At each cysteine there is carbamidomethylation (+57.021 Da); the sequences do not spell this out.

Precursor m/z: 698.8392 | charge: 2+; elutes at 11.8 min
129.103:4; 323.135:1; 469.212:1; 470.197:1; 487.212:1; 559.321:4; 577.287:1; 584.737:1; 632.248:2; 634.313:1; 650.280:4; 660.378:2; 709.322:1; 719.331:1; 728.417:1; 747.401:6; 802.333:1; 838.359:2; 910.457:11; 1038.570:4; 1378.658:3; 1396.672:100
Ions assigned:
mz,ion
1396.67,prec
910.46,y8
747.40,y7
559.32,y5
1038.57,y9
650.28,b5
838.36,b7
660.38,y6
469.21,b4-18
487.21,b4
577.29,y10^2
470.20,b4-17
634.31,y11^2
Putative peptide: [+42.0106]-SNDKYSTPLSSR
Certainty: 99%
Alternatives: none close
PTMs: acetylation on the N-terminus; Formula: C58H93N17O23; Monoisotopic mass: 1395.6630 Da; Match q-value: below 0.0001; Measured neutral mass: 1395.664 Da; Order taken from the database: P8-R12

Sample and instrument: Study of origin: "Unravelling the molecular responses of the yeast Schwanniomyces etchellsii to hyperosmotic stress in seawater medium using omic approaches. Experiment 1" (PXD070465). Recorded for this sample: organism: Schwanniomyces etchellsii; strain: CECT 11406; material: yeast cells. Digestion: trypsin. The instrument in this experiment was TripleTOF 6600+.